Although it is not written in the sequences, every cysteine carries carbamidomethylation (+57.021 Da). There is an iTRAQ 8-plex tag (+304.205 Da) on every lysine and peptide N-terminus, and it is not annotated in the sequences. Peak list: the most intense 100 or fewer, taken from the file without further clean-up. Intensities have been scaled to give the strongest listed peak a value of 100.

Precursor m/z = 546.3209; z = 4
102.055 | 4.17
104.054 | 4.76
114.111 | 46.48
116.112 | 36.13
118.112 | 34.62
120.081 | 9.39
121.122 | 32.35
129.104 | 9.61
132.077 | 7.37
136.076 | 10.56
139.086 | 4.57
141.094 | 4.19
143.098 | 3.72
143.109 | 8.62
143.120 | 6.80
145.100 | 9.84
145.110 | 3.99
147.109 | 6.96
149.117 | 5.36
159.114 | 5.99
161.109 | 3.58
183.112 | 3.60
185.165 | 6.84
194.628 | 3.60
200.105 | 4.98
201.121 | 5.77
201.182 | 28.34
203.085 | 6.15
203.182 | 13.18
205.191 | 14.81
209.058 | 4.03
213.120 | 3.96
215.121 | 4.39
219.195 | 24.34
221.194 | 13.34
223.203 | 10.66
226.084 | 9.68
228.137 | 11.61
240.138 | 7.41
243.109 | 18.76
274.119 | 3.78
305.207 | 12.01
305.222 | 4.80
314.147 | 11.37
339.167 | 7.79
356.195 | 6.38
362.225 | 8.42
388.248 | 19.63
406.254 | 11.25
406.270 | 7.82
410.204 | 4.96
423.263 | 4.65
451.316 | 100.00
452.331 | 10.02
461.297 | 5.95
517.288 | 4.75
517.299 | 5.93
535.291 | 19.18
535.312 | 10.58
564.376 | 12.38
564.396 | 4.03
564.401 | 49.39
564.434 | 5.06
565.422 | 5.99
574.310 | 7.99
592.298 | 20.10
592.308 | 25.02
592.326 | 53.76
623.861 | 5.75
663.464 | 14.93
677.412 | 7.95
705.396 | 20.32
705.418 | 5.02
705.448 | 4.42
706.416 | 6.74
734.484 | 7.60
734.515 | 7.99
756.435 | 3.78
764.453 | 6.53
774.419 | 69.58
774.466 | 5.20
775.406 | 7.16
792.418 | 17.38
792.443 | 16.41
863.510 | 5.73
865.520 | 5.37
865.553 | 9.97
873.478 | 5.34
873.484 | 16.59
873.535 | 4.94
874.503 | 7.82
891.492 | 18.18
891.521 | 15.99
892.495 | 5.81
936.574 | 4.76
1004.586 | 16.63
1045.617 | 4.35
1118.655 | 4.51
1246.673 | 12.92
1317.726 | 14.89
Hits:
1) TEGLSVLNQAMAVIK (99%)
PTMs: only the fixed ones; Precursor mass error: -4.9 ppm; Bond coverage: 14 of 14; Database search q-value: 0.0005; Taxon: Felis catus
Annotated peaks:
imm. E: 102.055
imm. M: 104.054
reporter: 114.111
reporter: 116.112
reporter: 118.112
reporter: 121.122
QA internal: 200.105
AM internal: 203.085
NQ internal: 243.109
NQA internal: 314.147
LNQ internal: 356.195
b1: 406.254
y1: 451.316
b2-H2O: 517.288
b2: 535.312
y2: 564.401
b3-H2O: 574.310
b3: 592.326
y3: 663.464
a4: 677.412
b4: 705.418
y4: 734.515
b5-H2O: 774.419
b5: 792.443
a6: 863.510
y5: 865.553
b6-H2O: 873.484
b6: 891.521
y6: 936.574
b7: 1004.586
b8: 1118.655
b9: 1246.673
b10: 1317.726

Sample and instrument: Sample source (organism): Felis catus. Sample conditions: time: 7 days post-infection. Enzymatic digestion was performed using trypsin. Note that the instrument was TripleTOF 5600.